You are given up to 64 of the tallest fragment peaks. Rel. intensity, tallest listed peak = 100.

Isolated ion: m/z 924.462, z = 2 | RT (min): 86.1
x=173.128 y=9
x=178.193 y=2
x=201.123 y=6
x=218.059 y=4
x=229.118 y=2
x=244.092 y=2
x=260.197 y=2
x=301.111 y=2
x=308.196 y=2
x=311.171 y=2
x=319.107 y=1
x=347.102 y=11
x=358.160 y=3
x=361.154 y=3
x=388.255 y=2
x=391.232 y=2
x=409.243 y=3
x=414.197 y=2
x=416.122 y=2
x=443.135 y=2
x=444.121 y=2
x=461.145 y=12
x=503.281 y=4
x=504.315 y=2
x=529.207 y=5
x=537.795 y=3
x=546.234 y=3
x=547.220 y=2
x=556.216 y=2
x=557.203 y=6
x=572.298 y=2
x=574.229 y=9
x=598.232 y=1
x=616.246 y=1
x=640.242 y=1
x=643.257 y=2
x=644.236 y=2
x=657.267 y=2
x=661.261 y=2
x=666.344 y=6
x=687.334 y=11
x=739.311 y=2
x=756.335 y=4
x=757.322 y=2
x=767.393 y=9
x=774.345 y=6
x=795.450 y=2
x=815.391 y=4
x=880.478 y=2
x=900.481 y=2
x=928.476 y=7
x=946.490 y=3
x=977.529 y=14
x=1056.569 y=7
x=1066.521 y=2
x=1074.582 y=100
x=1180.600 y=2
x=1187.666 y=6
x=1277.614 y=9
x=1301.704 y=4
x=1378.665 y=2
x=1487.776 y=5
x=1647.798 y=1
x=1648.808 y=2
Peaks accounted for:
* 260.20 = y2
* 388.26 = y3
* 503.28 = y4
* 666.34 = y5
* 767.39 = y6
* 880.48 = y7
* 977.53 = y8
* 1074.58 = y9
* 537.80 = y9²⁺
* 1187.67 = y10
* 1301.70 = y11
* 1487.78 = y13
* 1647.80 = y14
* 201.12 = b2
* 361.15 = b3
* 547.22 = b5
* 661.26 = b6
* 774.35 = b7
* 1056.57 = y9-H2O
* 529.21 = b5-H2O
* 644.24 = b6-NH3
* 756.34 = b7-H2O
* 757.32 = b7-NH3
* 173.13 = a2
* 218.06 = internal C(+57.02)G
* 244.09 = internal EN
* 301.11 = internal GEN
* 308.20 = internal LPP
* 347.10 = internal C(+57.02)GE
* 409.24 = internal PPLT
* 414.20 = internal GENL
* 461.15 = internal C(+57.02)GEN
* 687.33 = internal PPLTYD
* 1648.81 = y14 13C
Peptide matches:
* TVC(+57.02)GENLPPLTYDQLK - confident, 99%
Modifications: carbamidomethylation on C3 | Monoisotopic mass: 1846.9135 Da | Share of listed intensity explained: 75% | Bonds covered: 12 of 15 | From protein: Lanosterol 14-alpha demethylase (CYP51A1, Q16850) | Organism: Homo sapiens | Neutral mass: 1846.909 Da
Another precursor seems to contribute: DLELTPNSGTLC(+57.02)GSLSGK, 2+, precursor 924.95. Ions: b2 229.12, b3 358.16, y11 1066.52, y13 1277.61, y14 1378.67

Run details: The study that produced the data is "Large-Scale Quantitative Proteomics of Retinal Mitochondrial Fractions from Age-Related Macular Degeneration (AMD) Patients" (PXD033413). The material is from Homo sapiens. Cleaved with trypsin. For these measurements the instrument was Orbitrap Fusion Lumos.